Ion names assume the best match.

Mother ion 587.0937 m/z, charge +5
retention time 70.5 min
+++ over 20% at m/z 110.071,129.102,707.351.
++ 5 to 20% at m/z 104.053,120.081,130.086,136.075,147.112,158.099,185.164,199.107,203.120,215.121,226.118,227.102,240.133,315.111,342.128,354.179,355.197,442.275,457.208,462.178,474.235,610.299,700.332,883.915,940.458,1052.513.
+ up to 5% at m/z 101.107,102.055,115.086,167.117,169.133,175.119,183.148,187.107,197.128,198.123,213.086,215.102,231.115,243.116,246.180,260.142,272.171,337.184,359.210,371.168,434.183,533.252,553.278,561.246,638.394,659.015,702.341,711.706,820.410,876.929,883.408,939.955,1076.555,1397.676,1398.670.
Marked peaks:
- 147.112: y1
- 246.180: y2
- 197.128: y3(2+)
- 553.278: y4
- 610.299: y5
- 707.351: y6
- 354.179: y6(2+)
- 883.408: y14(2+)
- 939.955: y15(2+)
- 1052.513: y17(2+)
- 260.142: b2
- 359.210: b3
- 474.235: b4
- 700.332: b6
- 129.102: y1-H2O
- 130.086: y1-NH3
- 243.116: b2-NH3
- 457.208: b4-NH3
- 101.107: a1
- 187.107: int(VD-CO)
- 198.123: int(PQ-CO)
- 199.107: int(PE-CO)
- 203.120: int(MV-CO)
- 213.086: int(DP)
- 215.102: int(VD)
- 226.118: int(PQ)
- 227.102: int(PE)
- 231.115: int(MV)
- 315.111: int(PGC[+57.0215])
- 337.184: int(PEK-H2O)
- 342.128: int(DPE)
- 355.197: int(PEK)
- 462.178: int(PGC[+57.0215]F)
- 561.246: int(PGC[+57.0215]FV)
- 102.055: immonium E
- 104.053: immonium M
- 110.071: immonium H
- 120.081: immonium F
- 136.075: immonium Y
- 883.915: y14(2+) M+1
- 940.458: y15(2+) M+1
Best hit: KMVDPEKPQLGMIDRWYHPGC[+57.0215]FVK
Posterior probability: 0.99
Formula: C133H203N35O34S3 | Calculated monoisotopic mass: 2930.4394 Da | Intensity explained: 81% | Backbone bonds with an ion: 13 of 23 | Protein match: Poly [ADP-ribose] polymerase 1 (PARP1, P09874) | Precursor neutral mass: 2930.432 Da | Order not fixed by the main ion series: K1-M2, P5-E6, P8-Q9, G11-H18

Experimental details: Origin (species): Homo sapiens. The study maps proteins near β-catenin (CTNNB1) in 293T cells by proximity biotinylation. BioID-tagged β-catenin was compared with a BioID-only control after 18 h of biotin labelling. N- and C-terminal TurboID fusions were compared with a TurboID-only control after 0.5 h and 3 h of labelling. Sample details: strain: HEK293T; material: cells, streptavidin pull-down of biotinylated proteins; treatment: biotin; dose: 500 µM biotin; time: 3 h biotin labelling; medium: DMEM with 10% fetal bovine serum. The proteins were cleaved with trypsin. MS/MS on LTQ Orbitrap Velos, fragmentation by HCD.